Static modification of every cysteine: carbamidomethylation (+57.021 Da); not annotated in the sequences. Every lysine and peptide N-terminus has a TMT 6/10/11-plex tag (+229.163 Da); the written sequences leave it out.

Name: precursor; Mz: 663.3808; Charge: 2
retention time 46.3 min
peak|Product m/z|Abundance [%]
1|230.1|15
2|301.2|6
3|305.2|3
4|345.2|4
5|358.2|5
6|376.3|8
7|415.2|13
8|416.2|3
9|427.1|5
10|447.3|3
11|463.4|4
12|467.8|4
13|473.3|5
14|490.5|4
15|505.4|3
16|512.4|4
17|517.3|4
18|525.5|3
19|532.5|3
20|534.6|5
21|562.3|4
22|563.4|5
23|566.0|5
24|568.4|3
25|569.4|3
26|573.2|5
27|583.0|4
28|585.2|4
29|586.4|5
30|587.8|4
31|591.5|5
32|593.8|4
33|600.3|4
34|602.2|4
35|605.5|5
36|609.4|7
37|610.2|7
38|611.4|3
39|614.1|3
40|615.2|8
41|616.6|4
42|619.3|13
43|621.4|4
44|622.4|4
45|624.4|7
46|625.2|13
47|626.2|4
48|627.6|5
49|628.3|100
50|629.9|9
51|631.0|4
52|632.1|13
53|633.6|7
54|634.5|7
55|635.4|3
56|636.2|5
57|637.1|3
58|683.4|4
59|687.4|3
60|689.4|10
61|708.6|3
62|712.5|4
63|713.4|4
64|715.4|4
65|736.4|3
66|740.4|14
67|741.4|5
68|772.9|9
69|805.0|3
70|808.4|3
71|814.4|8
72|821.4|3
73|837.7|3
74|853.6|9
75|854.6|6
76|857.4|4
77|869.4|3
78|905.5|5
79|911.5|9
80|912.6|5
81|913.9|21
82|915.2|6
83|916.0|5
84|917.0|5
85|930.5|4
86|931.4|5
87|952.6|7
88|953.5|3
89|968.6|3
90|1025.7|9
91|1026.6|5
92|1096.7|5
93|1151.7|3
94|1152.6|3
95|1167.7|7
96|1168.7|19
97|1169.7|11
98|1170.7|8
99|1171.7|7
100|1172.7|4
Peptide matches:
#1 AGGPPMLVGAAR [probable]
Mods: only the fixed ones
Formula: C55[13C]4H101N16[15N]O15S
Precursor mass error: -1.3 ppm
Matched intensity: 21%
Bond coverage: 9 of 11
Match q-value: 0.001
Observed mass: 1324.747 Da
Residues whose order the peaks leave open: G9-A11
Assignments:
740.4	b6
415.2	b3
1025.7	y11
911.5	y9
853.6	b7
814.4	y8
952.6	b8
609.4	b5
854.6	b7 M+1
301.2	b1
741.4	b6 M+1
1026.6	y11 M+1
912.6	y9 M+1
586.4	y6
358.2	b2
473.3	y5
512.4	b4
953.5	b8 M+1
569.4	y6-17
968.6	y10
416.2	b3 M+1
1151.7	b11

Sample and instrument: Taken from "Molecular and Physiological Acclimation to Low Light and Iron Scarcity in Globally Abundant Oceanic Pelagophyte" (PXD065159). This sample is of Pelagomonas calceolata origin. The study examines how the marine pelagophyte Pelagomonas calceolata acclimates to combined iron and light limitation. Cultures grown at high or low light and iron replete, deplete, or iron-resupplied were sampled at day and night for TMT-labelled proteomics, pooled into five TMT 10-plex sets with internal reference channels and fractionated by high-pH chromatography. Cell pellets lysed, proteins reduced, alkylated, trypsin digested, C18 desalted, TMT10plex labelled with pooled reference channels, five sets fractionated by high-pH C18 and analysed on an LTQ Orbitrap Velos. Sample details: strain: CCMP1756; material: cells; medium: Aquil synthetic seawater; mixed conditions: iron replete, deplete and resupply at high and low light, day and night, plus pooled reference; fraction: 3. The digesting enzyme was trypsin. Spectra were acquired by CID fragmentation; the instrument was LTQ Orbitrap Velos. Fragment tolerance: 0.5 m/z.